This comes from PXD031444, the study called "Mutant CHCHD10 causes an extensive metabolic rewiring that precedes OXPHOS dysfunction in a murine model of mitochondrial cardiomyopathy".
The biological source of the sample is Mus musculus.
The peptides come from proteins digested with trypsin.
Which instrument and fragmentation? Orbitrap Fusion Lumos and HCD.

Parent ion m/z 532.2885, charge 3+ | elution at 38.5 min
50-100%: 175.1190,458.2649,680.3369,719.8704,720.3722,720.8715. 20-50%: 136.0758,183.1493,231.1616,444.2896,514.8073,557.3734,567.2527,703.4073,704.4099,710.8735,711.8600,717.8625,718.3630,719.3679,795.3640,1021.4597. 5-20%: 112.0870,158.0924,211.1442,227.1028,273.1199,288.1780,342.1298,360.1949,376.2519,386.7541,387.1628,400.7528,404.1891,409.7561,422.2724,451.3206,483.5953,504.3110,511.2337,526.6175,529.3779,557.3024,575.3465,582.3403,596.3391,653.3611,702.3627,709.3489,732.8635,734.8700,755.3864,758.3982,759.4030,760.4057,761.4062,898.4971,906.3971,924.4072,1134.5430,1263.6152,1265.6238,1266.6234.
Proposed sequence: [+304.2071]-RLPEDLYNDR (0.99)
Monoisotopic mass: 1593.8436 Da; Precursor mass error: +0.1 ppm; Share of listed intensity explained: 52%; Cleavages seen: 9 of 9; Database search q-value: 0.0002; Species: Mus musculus; Order taken from the database: none
Peak annotations:
| m/z | ion |
|---|---|
| 112.09 | Imm-R-NH3 |
| 136.08 | Imm-Y |
| 158.09 | y(1)-NH3 |
| 175.12 | y(1) |
| 183.15 | internal-LP-CO |
| 211.14 | internal-LP |
| 227.10 | internal-PE |
| 231.16 | b(1)^2 |
| 273.12 | y(2)-NH3 |
| 342.13 | internal-PED |
| 387.16 | y(3)-NH3 |
| 400.75 | b(4)^2 |
| 404.19 | y(3) |
| 458.26 | b(5)^2 |
| 511.23 | y(8)^2 |
| 514.81 | b(6)^2 |
| 526.62 | prec-NH3^3 |
| 557.37 | b(2)-NH3 |
| 567.25 | y(4) |
| 596.34 | b(7)^2 |
| 653.36 | b(8)^2 |
| 680.34 | y(5) |
| 702.36 | b(9)-NH3^2 |
| 710.87 | b(9)^2 |
| 795.36 | y(6) |
| 898.50 | b(5)-NH3 |
| 906.40 | y(7)-H2O |
| 924.41 | y(7) |
| 1021.46 | y(8) |
| 1134.54 | y(9) |